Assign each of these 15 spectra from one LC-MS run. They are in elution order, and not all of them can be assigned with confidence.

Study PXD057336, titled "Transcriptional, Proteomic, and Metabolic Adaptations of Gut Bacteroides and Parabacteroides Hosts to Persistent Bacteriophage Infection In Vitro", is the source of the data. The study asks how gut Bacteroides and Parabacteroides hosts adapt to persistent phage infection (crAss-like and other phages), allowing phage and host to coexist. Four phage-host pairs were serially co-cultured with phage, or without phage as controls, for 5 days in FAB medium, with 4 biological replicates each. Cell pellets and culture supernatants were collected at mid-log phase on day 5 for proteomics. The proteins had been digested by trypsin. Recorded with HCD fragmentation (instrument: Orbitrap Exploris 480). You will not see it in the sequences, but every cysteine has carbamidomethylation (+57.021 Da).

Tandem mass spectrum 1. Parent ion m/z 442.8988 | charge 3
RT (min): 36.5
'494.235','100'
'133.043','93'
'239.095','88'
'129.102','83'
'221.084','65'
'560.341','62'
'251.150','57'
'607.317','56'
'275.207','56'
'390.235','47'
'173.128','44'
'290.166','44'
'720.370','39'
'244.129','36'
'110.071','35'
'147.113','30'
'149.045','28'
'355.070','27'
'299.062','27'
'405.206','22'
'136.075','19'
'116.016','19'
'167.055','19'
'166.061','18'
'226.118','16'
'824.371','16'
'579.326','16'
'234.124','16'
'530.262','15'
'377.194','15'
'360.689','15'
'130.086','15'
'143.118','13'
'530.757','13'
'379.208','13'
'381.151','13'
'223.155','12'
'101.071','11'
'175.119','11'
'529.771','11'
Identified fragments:
m/z 147.113: y1 +K
m/z 275.207: y2 +K
m/z 390.235: y3 +N(deam)
m/z 560.341: y5 +GI
m/z 720.370: y6 +C
m/z 360.689: y6++
m/z 405.206: y10+++
m/z 251.150: b2 +LH
m/z 379.208: b3 +Q
m/z 494.235: b4 +D
m/z 607.317: b5 +I
m/z 824.371: b7 +CG
m/z 129.102: y1-H2O
m/z 130.086: y1-NH3
m/z 529.771: y9-H2O++
m/z 530.262: y9-NH3++
m/z 223.155: a2
m/z 579.326: a5
m/z 244.129: internal N(deam)K
m/z 381.151: internal HQD
m/z 101.071: imm. Q
m/z 110.071: imm. H
m/z 133.043: imm. C(cam)
First choice: LHQDICGIN(deam)KK (98%)
Bonds covered: 10 of 10 | Order not shown by the fragments: none

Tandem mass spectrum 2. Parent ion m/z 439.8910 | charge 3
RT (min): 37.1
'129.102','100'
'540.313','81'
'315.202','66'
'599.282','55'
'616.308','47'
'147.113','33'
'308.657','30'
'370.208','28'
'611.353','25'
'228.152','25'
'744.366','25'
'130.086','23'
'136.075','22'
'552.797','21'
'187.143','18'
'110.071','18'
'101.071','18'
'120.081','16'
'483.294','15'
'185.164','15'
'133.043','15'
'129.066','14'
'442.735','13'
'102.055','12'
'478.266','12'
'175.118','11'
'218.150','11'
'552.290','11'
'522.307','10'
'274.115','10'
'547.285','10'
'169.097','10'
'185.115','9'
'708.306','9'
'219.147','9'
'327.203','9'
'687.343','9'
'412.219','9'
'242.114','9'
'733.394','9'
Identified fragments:
m/z 147.113: y1 +K
m/z 218.150: y2 +A
m/z 315.202: y3 +P
m/z 478.266: y4 +Y
m/z 547.285: y5 +S(-h2o)
m/z 370.208: b4
m/z 483.294: b5 +I
m/z 540.313: b6 +G
m/z 611.353: b7 +A
m/z 129.102: y1-H2O
m/z 130.086: y1-NH3
m/z 522.307: b6-H2O
m/z 242.114: internal PGS
m/z 412.219: internal PGSIG
m/z 133.043: imm. C(cam)
m/z 136.075: imm. Y
First choice: KPGSIGACS(-h2o)YPAK (90%)
Bonds covered: 9 of 12 | Order not shown by the fragments: K1-S4

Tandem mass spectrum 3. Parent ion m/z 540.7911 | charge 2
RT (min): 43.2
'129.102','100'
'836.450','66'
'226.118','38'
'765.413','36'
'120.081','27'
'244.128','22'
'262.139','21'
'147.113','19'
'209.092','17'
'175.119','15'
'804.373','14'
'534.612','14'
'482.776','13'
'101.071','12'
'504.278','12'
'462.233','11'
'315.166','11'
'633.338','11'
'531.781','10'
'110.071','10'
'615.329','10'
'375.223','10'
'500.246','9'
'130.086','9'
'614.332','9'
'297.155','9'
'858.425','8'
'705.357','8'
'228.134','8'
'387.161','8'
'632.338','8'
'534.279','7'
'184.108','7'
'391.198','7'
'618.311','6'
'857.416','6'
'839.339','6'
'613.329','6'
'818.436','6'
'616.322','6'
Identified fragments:
m/z 147.113: y1 +K
m/z 262.139: y2 +D
m/z 375.223: y3 +I
m/z 765.413: y7
m/z 836.450: y8 +A
m/z 482.776: y9++ +K
m/z 244.128: b2 +DK
m/z 315.166: b3 +A
m/z 705.357: b7
m/z 818.436: b8 +I
m/z 129.102: y1-H2O
m/z 130.086: y1-NH3
m/z 226.118: b2-H2O
m/z 297.155: b3-H2O
m/z 531.781: p-NH3++
m/z 391.198: internal GGYL
First choice: DKAGGYLIDK as its M+1 isotope (99%)
Bonds covered: 6 of 9 | Order not shown by the fragments: G4-L7

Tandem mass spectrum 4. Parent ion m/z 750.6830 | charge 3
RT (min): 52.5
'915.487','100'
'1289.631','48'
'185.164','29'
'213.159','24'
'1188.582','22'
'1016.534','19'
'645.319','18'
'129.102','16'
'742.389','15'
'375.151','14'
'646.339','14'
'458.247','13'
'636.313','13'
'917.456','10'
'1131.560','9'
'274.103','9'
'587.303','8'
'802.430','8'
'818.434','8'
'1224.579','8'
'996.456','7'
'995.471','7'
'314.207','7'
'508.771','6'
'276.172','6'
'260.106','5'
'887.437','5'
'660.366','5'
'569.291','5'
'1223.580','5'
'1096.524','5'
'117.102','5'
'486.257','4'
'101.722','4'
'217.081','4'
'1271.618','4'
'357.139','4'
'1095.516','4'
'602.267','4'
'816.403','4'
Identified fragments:
m/z 646.339: y6
m/z 802.430: y8 +GV
m/z 917.456: y9 +D
m/z 995.471: y19++
m/z 260.106: b2 +VC
m/z 602.267: b5 +ADR
m/z 816.403: b7 +IT
m/z 887.437: b8 +A
m/z 129.102: y1-H2O
First choice: VCADRITASNDEDGVAEAVEK as its M+1 isotope (90%)
Bonds covered: 7 of 20 | Order not shown by the fragments: V1-C2, A3-R5, I6-T7, S9-E12, G14-V15, A16-K21

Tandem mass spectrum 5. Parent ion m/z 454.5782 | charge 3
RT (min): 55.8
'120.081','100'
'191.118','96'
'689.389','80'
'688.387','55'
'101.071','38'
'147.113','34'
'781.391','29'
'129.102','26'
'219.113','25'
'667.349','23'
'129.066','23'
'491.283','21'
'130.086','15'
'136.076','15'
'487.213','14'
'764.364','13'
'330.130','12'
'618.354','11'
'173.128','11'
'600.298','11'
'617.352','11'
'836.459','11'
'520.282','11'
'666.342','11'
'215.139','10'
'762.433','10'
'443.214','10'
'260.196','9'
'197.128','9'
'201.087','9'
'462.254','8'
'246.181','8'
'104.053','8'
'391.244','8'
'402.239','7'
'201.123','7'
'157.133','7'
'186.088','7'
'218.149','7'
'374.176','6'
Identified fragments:
m/z 147.113: y1 +K
m/z 218.149: y2 +A
m/z 491.283: y5 +SSV
m/z 762.433: y8 +ASL
m/z 487.213: b5
m/z 600.298: b6 +I
m/z 129.102: y1-H2O
m/z 130.086: y1-NH3
m/z 201.123: y2-NH3
First choice: DKN(deam)GAIASLSSVAK (85%)
Bonds covered: 5 of 13 | Order not shown by the fragments: D1-A5, A7-L9, S10-V12

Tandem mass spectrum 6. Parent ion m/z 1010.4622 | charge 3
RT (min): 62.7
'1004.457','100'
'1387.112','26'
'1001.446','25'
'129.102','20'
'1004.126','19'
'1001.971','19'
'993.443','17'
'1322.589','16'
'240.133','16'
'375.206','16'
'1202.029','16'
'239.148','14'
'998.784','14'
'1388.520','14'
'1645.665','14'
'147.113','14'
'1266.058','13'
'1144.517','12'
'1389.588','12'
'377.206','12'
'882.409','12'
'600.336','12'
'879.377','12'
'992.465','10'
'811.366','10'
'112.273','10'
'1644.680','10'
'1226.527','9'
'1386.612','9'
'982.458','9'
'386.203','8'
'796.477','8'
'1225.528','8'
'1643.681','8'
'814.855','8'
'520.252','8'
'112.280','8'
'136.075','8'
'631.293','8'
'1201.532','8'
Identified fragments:
m/z 147.113: y1 +K
m/z 520.252: y4 +NMQ
m/z 811.366: y6 +YQ
m/z 882.409: y7 +A
m/z 1144.517: y18++
m/z 1202.029: y19++ +D
m/z 1266.058: y20++ +Q
m/z 1322.589: y21++ +L
m/z 1387.112: y22++ +E
m/z 386.203: b3 +QKE
m/z 129.102: y1-H2O
m/z 631.293: y5-NH3
m/z 993.443: y8-H2O
m/z 239.148: b2-H2O
m/z 240.133: b2-NH3
m/z 1001.446: b16-NH3++
m/z 1004.457: p-H2O+++
m/z 136.075: imm. Y
First choice: QKELQDMAQRQEEFQ(deam)QEAYQNMQK (20%); QKELQDMAQ(deam)RQEEFQQEAYQNMQK (20%); QKELQDMAQRQ(deam)EEFQQEAYQNMQK (20%); QKELQDMAQRQEEFQQ(deam)EAYQNMQK (15%)
These differ only in where the modification sits.

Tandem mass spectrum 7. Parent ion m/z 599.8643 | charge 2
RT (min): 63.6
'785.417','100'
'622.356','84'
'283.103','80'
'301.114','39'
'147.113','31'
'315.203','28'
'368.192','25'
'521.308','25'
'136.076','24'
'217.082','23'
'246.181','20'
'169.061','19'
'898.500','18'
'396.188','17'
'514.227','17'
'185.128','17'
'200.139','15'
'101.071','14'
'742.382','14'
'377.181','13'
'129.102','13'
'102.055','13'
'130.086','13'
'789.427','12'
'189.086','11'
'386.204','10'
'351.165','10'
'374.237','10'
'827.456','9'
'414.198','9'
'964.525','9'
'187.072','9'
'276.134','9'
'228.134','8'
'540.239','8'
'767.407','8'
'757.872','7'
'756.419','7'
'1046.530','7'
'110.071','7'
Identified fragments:
m/z 147.113: y1 +K
m/z 246.181: y2 +V
m/z 414.198: b4
m/z 130.086: y1-NH3
m/z 396.188: b4-H2O
m/z 129.102: a2
m/z 386.204: a4
m/z 101.071: imm. Q
m/z 102.055: imm. E
First choice: VGQEVVVQIVK as its M+1 isotope (75%)

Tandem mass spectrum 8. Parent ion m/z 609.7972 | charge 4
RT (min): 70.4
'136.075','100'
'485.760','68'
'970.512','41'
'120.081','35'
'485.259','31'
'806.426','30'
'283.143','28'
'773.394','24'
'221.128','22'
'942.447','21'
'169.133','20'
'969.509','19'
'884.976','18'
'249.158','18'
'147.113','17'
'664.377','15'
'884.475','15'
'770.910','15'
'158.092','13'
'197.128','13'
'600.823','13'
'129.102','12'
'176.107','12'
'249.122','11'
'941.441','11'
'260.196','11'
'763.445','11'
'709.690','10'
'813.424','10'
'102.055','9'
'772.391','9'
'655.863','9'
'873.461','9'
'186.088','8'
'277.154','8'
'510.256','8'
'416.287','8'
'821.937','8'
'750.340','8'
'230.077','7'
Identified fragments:
m/z 147.113: y1 +K
m/z 260.196: y2 +L
m/z 416.287: y4 +GV
m/z 655.863: y11++
m/z 770.910: y13++ +TE
m/z 806.426: y14++ +A
m/z 884.475: y16++ +GV
m/z 129.102: y1-H2O
m/z 283.143: a2
m/z 102.055: imm. E
m/z 120.081: imm. F
m/z 136.075: imm. Y
m/z 884.976: y16++ iso1
First choice: YFDNEGVATEHRPIFEN(deam)GVLK (85%)
Bonds covered: 7 of 20 | Order not shown by the fragments: Y1-E5, G6-V7, T9-E10, H11-N17, G18-V19

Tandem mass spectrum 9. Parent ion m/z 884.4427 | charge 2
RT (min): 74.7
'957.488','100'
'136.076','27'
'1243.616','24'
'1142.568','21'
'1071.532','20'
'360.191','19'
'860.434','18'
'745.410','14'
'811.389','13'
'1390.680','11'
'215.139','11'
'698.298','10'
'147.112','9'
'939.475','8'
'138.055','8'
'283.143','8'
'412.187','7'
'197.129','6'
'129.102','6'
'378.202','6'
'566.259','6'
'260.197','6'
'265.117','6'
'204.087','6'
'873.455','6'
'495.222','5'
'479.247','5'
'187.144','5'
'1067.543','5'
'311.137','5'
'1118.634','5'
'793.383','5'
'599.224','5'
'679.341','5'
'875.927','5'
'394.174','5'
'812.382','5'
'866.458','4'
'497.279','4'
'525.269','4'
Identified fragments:
m/z 147.112: y1 +K
m/z 260.197: y2 +I
m/z 745.410: y7
m/z 860.434: y8 +N(deam)
m/z 957.488: y9 +P
m/z 479.247: y9++
m/z 1071.532: y10 +N
m/z 1142.568: y11 +A
m/z 1243.616: y12 +T
m/z 1390.680: y13 +F
m/z 215.139: b2 +IT
m/z 378.202: b3 +Y
m/z 525.269: b4 +F
m/z 129.102: y1-H2O
m/z 939.475: y9-H2O
m/z 197.129: b2-H2O
m/z 360.191: b3-H2O
m/z 679.341: b6-H2O
m/z 793.383: b7-H2O
m/z 187.144: a2
m/z 497.279: a4
m/z 875.927: p-NH3++
m/z 265.117: internal TY
m/z 283.143: internal YF-CO
m/z 311.137: internal YF
m/z 394.174: internal TYF-H2O
m/z 412.187: internal TYF
m/z 136.076: imm. Y
First choice: ITYFTANPN(deam)GEAEVIK (99%)
Bonds covered: 10 of 15 | Order not shown by the fragments: I1-T2, G10-V14

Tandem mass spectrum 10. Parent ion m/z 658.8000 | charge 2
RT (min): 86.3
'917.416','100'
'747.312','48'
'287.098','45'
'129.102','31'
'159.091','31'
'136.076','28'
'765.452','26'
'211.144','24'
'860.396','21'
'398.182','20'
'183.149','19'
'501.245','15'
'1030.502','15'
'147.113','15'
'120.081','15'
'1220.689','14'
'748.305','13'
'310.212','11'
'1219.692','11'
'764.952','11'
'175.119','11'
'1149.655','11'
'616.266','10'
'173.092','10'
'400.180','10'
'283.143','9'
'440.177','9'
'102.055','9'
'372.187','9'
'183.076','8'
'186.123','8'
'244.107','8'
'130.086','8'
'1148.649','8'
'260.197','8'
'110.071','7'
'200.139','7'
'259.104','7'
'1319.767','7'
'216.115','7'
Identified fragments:
m/z 175.119: y1 +R
m/z 501.245: y3 +YY
m/z 616.266: y4 +D
m/z 747.312: y5 +M
m/z 860.396: y6 +I
m/z 917.416: y7 +G
m/z 1030.502: y8 +L
m/z 287.098: b3 +N(deam)GN
m/z 400.180: b4 +L
m/z 440.177: b5-NH3
m/z 259.104: a3
m/z 372.187: a4
m/z 136.076: imm. Y
First choice: N(deam)GNLGIMDYYR (85%); NGN(deam)LGIMDYYR (15%)
These differ only in where the modification sits.
Bonds covered: 7 of 10 | Protein match: Flotillin-like protein FloA (floA, A0AB37MAW9) | Protein positions: 295-305 | Taxon: Bacteroides intestinalis | Order not shown by the fragments: N1-N3

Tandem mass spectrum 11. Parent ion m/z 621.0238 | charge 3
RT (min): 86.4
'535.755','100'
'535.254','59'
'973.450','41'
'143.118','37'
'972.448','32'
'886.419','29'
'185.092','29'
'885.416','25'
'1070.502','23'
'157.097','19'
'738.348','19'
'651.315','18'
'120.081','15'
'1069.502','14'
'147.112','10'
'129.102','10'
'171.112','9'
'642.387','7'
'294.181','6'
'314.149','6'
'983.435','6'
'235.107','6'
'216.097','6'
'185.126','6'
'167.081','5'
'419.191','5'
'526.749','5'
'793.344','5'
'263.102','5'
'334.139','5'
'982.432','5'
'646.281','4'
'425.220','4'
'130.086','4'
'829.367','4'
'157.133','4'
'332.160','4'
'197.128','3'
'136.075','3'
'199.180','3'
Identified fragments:
m/z 642.387: y11++
m/z 216.097: b2 +SQ
m/z 120.081: imm. F
First choice: SQFTIPEKVQSIILTR as its M+1 isotope (25%); TLAPGYRVGWIAPGKFK (10%)
The fragments do not clearly separate these candidates.

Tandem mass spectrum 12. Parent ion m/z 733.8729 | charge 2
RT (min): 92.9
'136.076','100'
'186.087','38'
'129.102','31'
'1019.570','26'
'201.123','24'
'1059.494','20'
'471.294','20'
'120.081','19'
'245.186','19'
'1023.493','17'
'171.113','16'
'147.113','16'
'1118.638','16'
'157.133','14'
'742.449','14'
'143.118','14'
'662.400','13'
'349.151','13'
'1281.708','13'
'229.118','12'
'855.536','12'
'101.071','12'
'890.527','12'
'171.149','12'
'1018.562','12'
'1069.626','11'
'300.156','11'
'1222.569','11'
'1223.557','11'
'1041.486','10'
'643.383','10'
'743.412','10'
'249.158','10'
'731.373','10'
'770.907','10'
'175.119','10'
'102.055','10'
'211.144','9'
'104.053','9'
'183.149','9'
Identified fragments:
m/z 245.186: y2 +II
m/z 1059.494: b10
m/z 1222.569: b11 +Y
m/z 1041.486: b10-H2O
m/z 171.149: a2
m/z 101.071: imm. Q
m/z 102.055: imm. E
m/z 136.076: imm. Y
First choice: VVNN(deam)ESISSQYII (20%); VVN(deam)NESISSQYII (20%); VVNNESISSQ(deam)YII (5%)
These differ only in where the modification sits.

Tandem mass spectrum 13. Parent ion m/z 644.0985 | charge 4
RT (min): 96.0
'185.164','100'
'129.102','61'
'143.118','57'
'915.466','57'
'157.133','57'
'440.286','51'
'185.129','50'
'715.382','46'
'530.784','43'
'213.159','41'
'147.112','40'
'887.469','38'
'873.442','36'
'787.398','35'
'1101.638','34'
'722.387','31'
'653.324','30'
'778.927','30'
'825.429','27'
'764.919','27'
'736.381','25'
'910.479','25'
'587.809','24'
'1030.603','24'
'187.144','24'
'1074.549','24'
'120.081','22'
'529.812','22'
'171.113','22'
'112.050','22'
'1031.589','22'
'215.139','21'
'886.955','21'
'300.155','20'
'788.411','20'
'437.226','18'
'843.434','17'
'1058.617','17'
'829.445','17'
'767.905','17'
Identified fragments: nothing assigned
First choice: no confident match

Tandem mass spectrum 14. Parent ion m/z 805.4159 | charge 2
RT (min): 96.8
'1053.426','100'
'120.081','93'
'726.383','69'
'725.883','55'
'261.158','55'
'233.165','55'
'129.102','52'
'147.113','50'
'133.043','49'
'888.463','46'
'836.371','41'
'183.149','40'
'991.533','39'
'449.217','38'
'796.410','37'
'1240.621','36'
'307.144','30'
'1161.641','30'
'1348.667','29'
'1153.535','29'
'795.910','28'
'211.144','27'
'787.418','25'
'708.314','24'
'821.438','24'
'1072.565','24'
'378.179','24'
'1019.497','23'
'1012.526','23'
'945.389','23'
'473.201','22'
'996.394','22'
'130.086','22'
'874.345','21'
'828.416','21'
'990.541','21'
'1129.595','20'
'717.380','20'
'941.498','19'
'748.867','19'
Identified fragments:
m/z 147.113: y1 +K
m/z 828.416: y6
m/z 941.498: y7 +L
m/z 1012.526: y8 +A
m/z 1240.621: y10 +NN
m/z 725.883: y12++ +PL
m/z 129.102: y1-H2O
m/z 130.086: y1-NH3
m/z 795.910: p-H2O++
m/z 796.410: p-NH3++
m/z 120.081: imm. F
m/z 726.383: y12++ iso1
First choice: GTPLNNALYEFIEK as its M+1 isotope (90%)
Bonds covered: 6 of 13 | Order not shown by the fragments: G1-T2, P3-L4, Y9-E13

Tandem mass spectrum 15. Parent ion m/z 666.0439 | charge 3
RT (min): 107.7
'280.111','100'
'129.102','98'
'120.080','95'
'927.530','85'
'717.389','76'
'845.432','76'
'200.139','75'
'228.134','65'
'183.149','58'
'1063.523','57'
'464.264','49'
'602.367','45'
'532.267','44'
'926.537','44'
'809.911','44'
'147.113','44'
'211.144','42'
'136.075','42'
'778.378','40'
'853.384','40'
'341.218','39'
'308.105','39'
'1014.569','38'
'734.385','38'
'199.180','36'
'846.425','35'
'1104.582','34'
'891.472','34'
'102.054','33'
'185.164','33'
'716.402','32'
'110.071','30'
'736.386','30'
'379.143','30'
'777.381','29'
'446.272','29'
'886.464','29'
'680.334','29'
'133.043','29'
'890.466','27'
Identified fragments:
m/z 446.272: y4
m/z 602.367: y6 +GV
m/z 717.389: y7 +N(deam)
m/z 927.530: y9 +PI
m/z 464.264: y9++
m/z 1014.569: y10 +S
m/z 228.134: b2 +NL
m/z 341.218: b3 +L
m/z 200.139: a2
m/z 102.054: imm. E
First choice: NLLENTALLSPIN(deam)GVVTAR (90%)
Bonds covered: 7 of 18 | Order not shown by the fragments: N1-L2, E4-L9, P11-I12, G14-V15, V16-R19